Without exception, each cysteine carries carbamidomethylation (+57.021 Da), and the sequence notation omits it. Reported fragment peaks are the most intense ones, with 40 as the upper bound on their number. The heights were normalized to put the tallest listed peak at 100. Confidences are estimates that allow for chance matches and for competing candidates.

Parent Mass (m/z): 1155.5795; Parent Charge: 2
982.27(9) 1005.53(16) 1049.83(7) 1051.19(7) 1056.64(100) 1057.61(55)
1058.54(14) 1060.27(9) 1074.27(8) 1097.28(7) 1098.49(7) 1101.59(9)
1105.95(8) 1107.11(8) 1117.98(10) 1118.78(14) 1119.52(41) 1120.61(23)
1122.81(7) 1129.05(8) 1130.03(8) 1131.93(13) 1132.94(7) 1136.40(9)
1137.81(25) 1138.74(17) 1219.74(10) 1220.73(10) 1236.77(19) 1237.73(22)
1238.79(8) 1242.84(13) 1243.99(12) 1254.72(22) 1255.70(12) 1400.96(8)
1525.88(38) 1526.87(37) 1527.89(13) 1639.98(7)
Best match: DQINVTNPWSVPVDLFFYR, strong
Elemental formula: C109H156N26O30
Calculated mass: 2309.1481 Da
Intensity explained: 52%
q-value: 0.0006
Protein: Small ribosomal subunit protein uS2 (CHLREDRAFT_126059, A8IB25)
Protein positions: 182-200
Observed mass: 2309.144 Da
Ion assignments: 1056.64 = y8; 1242.84 = y10; 1525.88 = y12; 1639.98 = y13; 1098.49 = y18 2+; 1254.72 = b11; 1236.77 = b11-H2O; 1237.73 = b11-NH3; 1057.61 = y8 13C; 1238.79 = b11-NH3 13C; 1243.99 = y10 13C; 1255.70 = b11 13C; 1526.87 = y12 13C

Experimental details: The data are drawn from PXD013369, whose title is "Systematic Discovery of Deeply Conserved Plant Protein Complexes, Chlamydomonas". Taxon: Chlamydomonas reinhardtii. Digestion protease: trypsin. Fragments were measured at unit resolution, so match them within 0.5 m/z.